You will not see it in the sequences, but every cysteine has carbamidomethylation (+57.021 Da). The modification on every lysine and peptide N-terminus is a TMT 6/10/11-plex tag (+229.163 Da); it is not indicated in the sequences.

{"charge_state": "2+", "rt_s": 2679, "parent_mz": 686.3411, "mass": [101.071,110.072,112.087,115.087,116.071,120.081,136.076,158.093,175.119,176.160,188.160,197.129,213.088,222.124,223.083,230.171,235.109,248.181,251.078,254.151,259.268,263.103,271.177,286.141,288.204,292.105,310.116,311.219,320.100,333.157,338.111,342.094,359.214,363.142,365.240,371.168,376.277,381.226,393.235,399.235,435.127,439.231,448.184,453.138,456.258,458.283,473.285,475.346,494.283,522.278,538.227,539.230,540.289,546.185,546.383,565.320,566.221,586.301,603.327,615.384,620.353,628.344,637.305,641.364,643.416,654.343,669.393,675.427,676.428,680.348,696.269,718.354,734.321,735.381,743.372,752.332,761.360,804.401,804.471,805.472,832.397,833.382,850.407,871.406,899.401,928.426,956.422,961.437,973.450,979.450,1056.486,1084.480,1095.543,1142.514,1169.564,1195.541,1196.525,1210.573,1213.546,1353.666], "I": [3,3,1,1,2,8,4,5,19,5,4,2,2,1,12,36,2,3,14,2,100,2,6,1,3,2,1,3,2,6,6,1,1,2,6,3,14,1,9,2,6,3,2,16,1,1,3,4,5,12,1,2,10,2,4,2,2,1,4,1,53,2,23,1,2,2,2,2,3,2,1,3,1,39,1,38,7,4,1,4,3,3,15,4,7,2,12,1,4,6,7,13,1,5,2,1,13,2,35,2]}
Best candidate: YEN(+0.98)DFGQIR
Match probability: 0.99
Elemental formula: C58[13C]4H91N14[15N]O20
Mass error: +0.5 ppm
Cleavages seen: 8 of 8
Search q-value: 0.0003
Taxon: Bacillus subtilis
Precursor neutral mass: 1370.668 Da
Stretches of unproven order: none
Explained peaks:
101.071 imm(Q)
112.087 imm(R-NH3)
120.081 imm(F)
136.076 imm(Y)
158.093 y_1-NH3
175.119 y_1
230.171 tag ion
235.109 int DF-CO
263.103 int DF
271.177 y_2-NH3
288.204 y_2
333.157 int FGQ
365.240 a_1
393.235 b_1
399.235 y_3-NH3
448.184 int DFGQ
456.258 y_4-NH3
473.285 y_4
494.283 a_2
522.278 b_2
603.327 y_5-NH3
620.353 y_5
637.305 b_3
718.354 y_6-NH3
734.321 b_4-H2O
735.381 y_6
752.332 b_4
832.397 y_7-H2O
833.382 y_7-NH3
850.407 y_7
871.406 a_5
899.401 b_5
928.426 a_6
956.422 b_6
961.437 y_8-H2O
979.450 y_8
1056.486 a_7
1084.480 b_7

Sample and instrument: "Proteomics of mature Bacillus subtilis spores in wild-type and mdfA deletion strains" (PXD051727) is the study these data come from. The sample was taken from Bacillus subtilis PY79. Spores lysed in 8 M urea, reduced with TCEP, alkylated with chloroacetamide, digested with LysC and trypsin, C18 desalted, TMT10plex labelled, high-pH reversed-phase fractionated into 8 fractions; nano-UPLC C18 with Orbitrap Fusion Lumos HCD data-dependent acquisition. Conditions of this sample: strain: PY79; material: mature spores; extract: high pH reversed-phase peptide fraction; fraction: 1. Cleavage enzyme: trypsin.